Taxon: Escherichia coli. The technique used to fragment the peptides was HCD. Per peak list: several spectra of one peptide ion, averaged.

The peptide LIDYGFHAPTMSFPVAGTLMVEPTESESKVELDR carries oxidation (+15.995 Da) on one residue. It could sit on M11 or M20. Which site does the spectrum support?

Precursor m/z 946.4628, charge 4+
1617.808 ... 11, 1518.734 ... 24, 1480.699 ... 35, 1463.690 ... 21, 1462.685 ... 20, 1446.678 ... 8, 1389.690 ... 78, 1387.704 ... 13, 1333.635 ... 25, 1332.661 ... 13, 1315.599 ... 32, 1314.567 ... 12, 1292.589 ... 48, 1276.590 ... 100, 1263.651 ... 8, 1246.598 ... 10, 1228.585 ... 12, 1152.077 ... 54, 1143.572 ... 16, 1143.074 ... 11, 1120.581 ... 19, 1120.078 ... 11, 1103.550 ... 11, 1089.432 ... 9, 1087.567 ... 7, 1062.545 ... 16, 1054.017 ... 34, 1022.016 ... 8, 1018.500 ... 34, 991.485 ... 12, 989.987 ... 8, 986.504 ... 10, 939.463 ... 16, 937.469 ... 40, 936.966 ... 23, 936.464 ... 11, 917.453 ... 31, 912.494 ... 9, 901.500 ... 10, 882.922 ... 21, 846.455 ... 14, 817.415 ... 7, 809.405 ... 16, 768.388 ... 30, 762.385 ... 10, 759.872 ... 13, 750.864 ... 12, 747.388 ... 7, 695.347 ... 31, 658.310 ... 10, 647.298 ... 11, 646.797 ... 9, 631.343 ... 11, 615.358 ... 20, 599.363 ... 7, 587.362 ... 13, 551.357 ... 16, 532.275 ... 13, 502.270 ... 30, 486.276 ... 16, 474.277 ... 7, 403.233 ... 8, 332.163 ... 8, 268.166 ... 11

The modification is on M20: LIDYGFHAPTMSFPVAGTLM[Oxidation]VEPTESESKVELDR. The modification must be on M20, not on M11, to fit y18^2+ at 1018.500, y21^2+ at 1152.077 and b13 at 1480.699.

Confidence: 99%
Peak assignments: 403.23 -> y3, 532.28 -> y4, 631.34 -> y5, 1062.55 -> y9, 1389.69 -> y12, 695.35 -> y12^2+, 1518.73 -> y13, 759.87 -> y13^2+, 1617.81 -> y14, 809.41 -> y14^2+, 882.92 -> y15^2+, 939.46 -> y16^2+, 989.99 -> y17^2+, 1018.50 -> y18^2+, 1054.02 -> y19^2+, 1103.55 -> y20^2+, 1152.08 -> y21^2+, 768.39 -> y21^3+, 817.42 -> y22^3+, 917.45 -> b8, 1246.60 -> b11, 1333.64 -> b12, 1480.70 -> b13, 750.86 -> y13-H2O^2+, 986.50 -> y18-CH4SO^2+, 1022.02 -> y19-CH4SO^2+, 1120.08 -> y21-CH4SO^2+, 1143.07 -> y21-H2O^2+, 1143.57 -> y21-NH3^2+, 1228.59 -> b11-H2O, 658.31 -> b12-H2O^2+, 1462.69 -> b13-H2O, 268.17 -> internal PVA, 332.16 -> internal SFP, 1120.58 -> y21-CH4SO^2+ isotope, 1463.69 -> b13-H2O isotope